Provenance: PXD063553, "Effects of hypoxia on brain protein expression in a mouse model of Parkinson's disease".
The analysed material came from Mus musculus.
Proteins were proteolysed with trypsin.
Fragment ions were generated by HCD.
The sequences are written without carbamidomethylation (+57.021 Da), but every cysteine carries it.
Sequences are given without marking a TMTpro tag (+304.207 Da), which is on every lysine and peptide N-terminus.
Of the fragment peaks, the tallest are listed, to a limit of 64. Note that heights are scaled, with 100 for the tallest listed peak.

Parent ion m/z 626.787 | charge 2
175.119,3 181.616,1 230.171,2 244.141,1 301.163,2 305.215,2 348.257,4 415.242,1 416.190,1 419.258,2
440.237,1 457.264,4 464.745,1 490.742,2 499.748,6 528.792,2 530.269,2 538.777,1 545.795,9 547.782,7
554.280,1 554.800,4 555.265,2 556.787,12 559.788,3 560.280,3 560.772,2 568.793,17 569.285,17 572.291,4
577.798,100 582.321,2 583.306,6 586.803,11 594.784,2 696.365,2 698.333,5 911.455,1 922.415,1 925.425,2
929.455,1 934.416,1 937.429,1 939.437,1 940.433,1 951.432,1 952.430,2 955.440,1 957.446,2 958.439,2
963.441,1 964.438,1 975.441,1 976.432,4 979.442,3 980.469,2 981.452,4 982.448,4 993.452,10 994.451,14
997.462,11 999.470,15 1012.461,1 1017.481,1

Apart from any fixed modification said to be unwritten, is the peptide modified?
Yes, phosphorylation on S6.

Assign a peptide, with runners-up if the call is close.
YDDRGS[Phospho]R
Match confidence: 99%

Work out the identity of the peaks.
175.119 (y1+); 583.306 (b2+); 698.333 (b3+); 911.455 (b5+); 244.141 (y2-H3PO4+); 301.163 (y3-H3PO4+); 457.264 (y4-H3PO4+); 572.291 (y5-H3PO4+); 980.469 (b6-H3PO4+); 490.742 (b6-H3PO4++); 577.798 (prec-H3PO4++); 305.215 (cleaved tag)

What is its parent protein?
Eukaryotic translation initiation factor 4B (Eif4b, Q8BGD9), residues 258 to 264.

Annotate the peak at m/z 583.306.
You are looking at b2+ at m/z 583.306, which corresponds to the first 2 residues (YD), charge 1+.

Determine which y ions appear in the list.
y1.